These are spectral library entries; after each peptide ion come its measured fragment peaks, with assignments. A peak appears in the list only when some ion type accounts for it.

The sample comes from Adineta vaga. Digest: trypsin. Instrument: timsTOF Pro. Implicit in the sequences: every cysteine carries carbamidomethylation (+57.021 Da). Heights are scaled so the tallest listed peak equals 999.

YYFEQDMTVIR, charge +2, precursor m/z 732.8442
283.143/117 (int(YF-CO)),
299.140/545 (a2),
311.139/96 (int(YF)),
327.135/550 (b2),
440.179/121 (int(YFE)),
474.200/70 (b3),
488.318/291 (y4),
561.274/161 (y9-NH3 2+),
569.781/335 (y9 2+),
575.248/138 (a4),
603.246/158 (b4),
619.359/313 (y5),
642.309/61 (y10-H2O 2+),
651.311/206 (y10 2+),
845.412/99 (y7-NH3),
862.445/911 (y7),
973.475/72 (y8-H2O),
991.489/644 (y8),
1121.537/69 (y9-NH3),
1138.552/999 (y9),
1301.613/110 (y10)
Conf.: near certain

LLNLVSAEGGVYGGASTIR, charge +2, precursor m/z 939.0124
227.175/71 (b2),
327.203/350 (int(NLV)),
341.218/821 (b3),
426.309/256 (a4),
440.286/319 (int(LNLV)),
454.303/632 (b4),
459.263/158 (y4-NH3),
525.378/224 (a5),
536.337/112 (b5-NH3),
553.373/341 (b5),
604.345/146 (y6),
623.382/83 (b6-NH3),
640.399/140 (b6),
661.362/502 (y7),
694.416/72 (b7-NH3),
817.413/64 (y17-NH3 2+),
824.429/602 (y8),
840.487/90 (b8),
897.487/66 (b9),
923.491/160 (y9),
954.522/150 (b10),
980.514/517 (y10),
1037.539/999 (y11),
1166.573/692 (y12),
1237.622/345 (y13),
1324.648/605 (y14),
1423.714/78 (y15),
1424.714/87 (y15 13C)
Conf.: near certain